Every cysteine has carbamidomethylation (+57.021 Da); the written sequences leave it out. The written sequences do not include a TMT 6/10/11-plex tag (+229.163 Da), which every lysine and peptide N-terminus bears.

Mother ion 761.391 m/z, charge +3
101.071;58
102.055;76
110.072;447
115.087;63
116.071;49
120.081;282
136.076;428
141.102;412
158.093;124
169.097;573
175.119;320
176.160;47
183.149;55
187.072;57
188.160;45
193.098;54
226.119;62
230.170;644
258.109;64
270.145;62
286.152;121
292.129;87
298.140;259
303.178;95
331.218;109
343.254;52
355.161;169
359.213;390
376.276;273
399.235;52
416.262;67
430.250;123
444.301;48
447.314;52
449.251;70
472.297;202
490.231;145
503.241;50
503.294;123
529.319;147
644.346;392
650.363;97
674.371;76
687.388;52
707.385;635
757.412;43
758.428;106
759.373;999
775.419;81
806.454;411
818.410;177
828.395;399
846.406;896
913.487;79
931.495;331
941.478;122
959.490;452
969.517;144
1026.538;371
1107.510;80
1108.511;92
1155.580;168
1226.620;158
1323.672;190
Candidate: ELGDDSLPAEGYVGFSLGAR (99%)
PTMs: only the fixed ones
Formula: C98[13C]4H157N24[15N]O34
Calculated monoisotopic mass: 2281.1429 Da
Explained intensity: 82%
Backbone bonds with an ion: 18 of 19
Source protein: Ankyrin-3 (Ank3, G5E8K5)
Order not shown by the fragments: G18-A19
Ion assignments:
102.06 → Imm-E
120.08 → Imm-F
136.08 → Imm-Y
141.10 → PA-CO internal
158.09 → y1-NH3
169.10 → PA internal
175.12 → y1
187.07 → EG internal
230.17 → cleaved tag
258.11 → AEG internal
286.15 → y3-NH3
292.13 → GFS internal
298.14 → PAE internal
303.18 → y3
331.22 → a1
355.16 → PAEG internal
359.21 → b1
399.24 → y4-NH3
416.26 → y4
444.30 → a2
472.30 → b2
503.29 → y5
529.32 → b3
644.35 → b4
650.36 → y6
707.39 → y7
759.37 → b5
806.45 → y8
818.41 → a6
828.40 → b6-H2O
846.41 → b6
931.50 → a7
941.48 → b7-H2O
959.49 → b7
969.52 → y9
1026.54 → y10
1155.58 → y11
1226.62 → y12
1323.67 → y13
Probably co-isolated: EAPFTHFDPSCLFPACR (3+, m/z 761.03): b2 430.25, y4 503.24, b4 674.37, b5 775.42, y9 1107.51

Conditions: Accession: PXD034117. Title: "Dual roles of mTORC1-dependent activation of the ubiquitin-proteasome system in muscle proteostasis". Species: Mus musculus. Recorded for this sample: material: skeletal muscle. Cleavage enzyme: trypsin. Measured on Q Exactive HF.